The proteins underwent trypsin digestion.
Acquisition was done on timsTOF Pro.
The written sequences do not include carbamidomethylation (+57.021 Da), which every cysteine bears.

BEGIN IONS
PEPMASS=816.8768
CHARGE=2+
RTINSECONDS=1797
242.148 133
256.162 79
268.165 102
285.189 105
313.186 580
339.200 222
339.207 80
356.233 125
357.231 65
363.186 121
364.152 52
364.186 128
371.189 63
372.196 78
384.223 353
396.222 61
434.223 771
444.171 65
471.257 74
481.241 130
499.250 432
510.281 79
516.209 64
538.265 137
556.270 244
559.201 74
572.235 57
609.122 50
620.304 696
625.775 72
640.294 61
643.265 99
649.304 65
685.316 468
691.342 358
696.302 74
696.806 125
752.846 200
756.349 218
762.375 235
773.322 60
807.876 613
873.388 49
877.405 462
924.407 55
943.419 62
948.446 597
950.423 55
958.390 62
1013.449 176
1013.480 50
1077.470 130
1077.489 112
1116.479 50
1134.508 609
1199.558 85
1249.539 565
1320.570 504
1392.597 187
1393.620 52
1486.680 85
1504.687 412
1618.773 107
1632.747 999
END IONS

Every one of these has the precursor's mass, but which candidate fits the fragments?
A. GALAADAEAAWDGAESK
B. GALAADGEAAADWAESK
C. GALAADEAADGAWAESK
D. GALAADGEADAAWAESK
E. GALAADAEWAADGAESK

D, which is GALAADGEADAAWAESK. Compare the matched b and y ions: 12 for A, 20 for B, 15 for C, 22 for D and 12 for E.

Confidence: 99%
Assignments: 242.148 -> b3 | 285.189 -> a4 | 313.186 -> b4 | 363.186 -> y3 | 371.189 -> int(LAAD) | 384.223 -> b5 | 434.223 -> y4 | 471.257 -> a6 | 481.241 -> b6-18 | 499.250 -> b6 | 538.265 -> b7-18 | 556.270 -> b7 | 620.304 -> y5 | 685.316 -> b8 | 691.342 -> y6 | 696.302 -> y14^2+ | 696.806 -> y14^2+ iso1 | 752.846 -> y15^2+ | 756.349 -> b9 | 762.375 -> y7 | 807.876 -> precursor-18^2+ | 877.405 -> y8 | 924.407 -> b11-18 | 948.446 -> y9 | 1013.449 -> b12 | 1077.489 -> y10 | 1116.479 -> y11-18 | 1134.508 -> y11 | 1249.539 -> y12 | 1320.570 -> y13 | 1486.680 -> y15-18 | 1504.687 -> y15 | 1632.747 -> precursor